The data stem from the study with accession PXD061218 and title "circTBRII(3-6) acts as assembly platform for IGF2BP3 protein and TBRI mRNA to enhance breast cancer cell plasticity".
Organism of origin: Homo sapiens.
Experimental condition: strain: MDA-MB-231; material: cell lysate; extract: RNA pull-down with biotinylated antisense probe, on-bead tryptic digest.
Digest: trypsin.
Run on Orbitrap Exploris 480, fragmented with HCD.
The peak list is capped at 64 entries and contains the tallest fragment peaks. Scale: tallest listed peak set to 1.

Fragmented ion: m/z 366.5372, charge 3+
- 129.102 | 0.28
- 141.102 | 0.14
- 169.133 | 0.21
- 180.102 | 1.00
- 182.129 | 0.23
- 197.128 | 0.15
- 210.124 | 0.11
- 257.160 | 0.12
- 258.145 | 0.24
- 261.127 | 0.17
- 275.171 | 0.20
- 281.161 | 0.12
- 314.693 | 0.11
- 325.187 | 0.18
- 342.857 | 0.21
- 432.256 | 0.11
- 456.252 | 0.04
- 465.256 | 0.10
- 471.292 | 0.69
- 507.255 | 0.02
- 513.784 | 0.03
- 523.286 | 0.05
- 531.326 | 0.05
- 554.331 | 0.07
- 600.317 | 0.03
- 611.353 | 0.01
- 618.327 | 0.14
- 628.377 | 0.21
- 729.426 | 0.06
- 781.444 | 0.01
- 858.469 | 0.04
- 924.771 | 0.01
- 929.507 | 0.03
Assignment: APAETPVKER
Confidence: 99%
Lower-ranked matches: nothing close
Chemical formula: C47H80N14O16; Monoisotopic mass: 1096.5877 Da; Intensity explained: 24%; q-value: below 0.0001; Taxon: Homo sapiens; Observed mass: 1096.590 Da; Order taken from the database: K8-R10
Interpreted peaks: {"a2": 141.102, "y4-H2O++": 257.160, "y5++": 314.693, "y9+++": 342.857, "y3": 432.256, "y8-H2O++": 456.252, "y8++": 465.256, "y9++": 513.784, "y4": 531.326, "y5-NH3": 611.353, "y5": 628.377, "y6": 729.426, "y7": 858.469, "y8": 929.507}